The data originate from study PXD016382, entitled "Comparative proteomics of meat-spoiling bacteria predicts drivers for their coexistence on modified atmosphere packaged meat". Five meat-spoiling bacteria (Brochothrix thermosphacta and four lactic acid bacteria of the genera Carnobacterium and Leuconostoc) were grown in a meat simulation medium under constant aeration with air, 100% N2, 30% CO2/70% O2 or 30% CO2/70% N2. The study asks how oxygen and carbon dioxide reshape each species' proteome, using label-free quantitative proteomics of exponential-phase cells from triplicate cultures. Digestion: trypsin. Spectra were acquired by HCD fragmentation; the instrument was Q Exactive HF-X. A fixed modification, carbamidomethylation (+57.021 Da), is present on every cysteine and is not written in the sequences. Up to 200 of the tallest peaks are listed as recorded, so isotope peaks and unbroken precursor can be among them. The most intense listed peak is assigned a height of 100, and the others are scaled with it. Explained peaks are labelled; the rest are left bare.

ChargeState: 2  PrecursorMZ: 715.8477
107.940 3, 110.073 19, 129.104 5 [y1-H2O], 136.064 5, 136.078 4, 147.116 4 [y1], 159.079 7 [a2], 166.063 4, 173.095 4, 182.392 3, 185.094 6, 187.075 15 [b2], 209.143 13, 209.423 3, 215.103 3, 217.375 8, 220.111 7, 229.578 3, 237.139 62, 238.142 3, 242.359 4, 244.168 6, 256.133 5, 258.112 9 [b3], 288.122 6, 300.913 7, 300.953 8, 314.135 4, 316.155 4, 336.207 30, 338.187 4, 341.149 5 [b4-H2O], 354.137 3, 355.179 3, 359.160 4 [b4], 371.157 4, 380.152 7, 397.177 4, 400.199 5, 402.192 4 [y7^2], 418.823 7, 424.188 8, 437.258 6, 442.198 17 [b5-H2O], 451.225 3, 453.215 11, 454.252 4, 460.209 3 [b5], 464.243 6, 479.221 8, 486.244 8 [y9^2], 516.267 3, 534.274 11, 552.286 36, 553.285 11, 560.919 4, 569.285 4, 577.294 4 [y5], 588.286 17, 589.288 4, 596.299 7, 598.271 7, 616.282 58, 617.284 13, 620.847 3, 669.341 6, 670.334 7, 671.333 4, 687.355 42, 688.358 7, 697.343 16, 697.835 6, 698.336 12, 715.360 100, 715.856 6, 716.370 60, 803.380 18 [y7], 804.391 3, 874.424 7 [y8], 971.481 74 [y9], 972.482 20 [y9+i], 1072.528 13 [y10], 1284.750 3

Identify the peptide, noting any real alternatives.
GEATTPAPEAETEK (99%)

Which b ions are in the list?
b2, b3, b4 and b5.

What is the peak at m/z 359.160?
Ion: b4. m/z: 359.160. Corresponds to the first 4 residues (GEAT), charge 1+.